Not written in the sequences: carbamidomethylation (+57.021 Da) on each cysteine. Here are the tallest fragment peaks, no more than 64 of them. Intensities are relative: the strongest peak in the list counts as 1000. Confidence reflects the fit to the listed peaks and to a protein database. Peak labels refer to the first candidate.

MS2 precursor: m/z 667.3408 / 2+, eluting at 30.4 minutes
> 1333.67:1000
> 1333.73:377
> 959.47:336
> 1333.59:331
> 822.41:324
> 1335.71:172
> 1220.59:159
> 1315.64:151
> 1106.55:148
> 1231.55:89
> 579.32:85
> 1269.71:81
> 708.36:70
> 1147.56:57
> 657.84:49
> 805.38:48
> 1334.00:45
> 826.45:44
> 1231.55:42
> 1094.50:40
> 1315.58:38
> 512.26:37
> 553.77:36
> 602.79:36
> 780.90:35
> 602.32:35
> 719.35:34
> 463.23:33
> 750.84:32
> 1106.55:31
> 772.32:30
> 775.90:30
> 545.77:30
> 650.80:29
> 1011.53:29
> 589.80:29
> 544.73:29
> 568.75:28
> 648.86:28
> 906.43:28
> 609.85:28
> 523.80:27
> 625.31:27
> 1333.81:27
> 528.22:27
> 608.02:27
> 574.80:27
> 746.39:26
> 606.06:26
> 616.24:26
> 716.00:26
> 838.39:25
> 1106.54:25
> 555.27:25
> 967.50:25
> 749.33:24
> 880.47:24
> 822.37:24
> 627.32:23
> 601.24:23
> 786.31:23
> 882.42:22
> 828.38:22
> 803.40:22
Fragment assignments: 579.32: y4, 708.36: y5 +E, 822.41: y6 +N, 959.47: y7 +H, 1106.54: y8 +F, 553.77: y8(2+), 1220.59: y9 +N, 512.26: b4, 805.38: y6-NH3, 1333.67: prec, 528.22: internal FHNE
Sequence: LNFHNEIQYR (firm, 99%)
Elemental formula: C60H88N18O17
Monoisotopic mass: 1332.6575 Da
Bond coverage: 6 of 9
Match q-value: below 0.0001

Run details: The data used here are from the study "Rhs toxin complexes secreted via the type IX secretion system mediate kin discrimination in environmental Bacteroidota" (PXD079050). Species of origin: Chryseobacterium nematophagum. The enzyme used for digestion was trypsin. Spectra were acquired on timsTOF HT.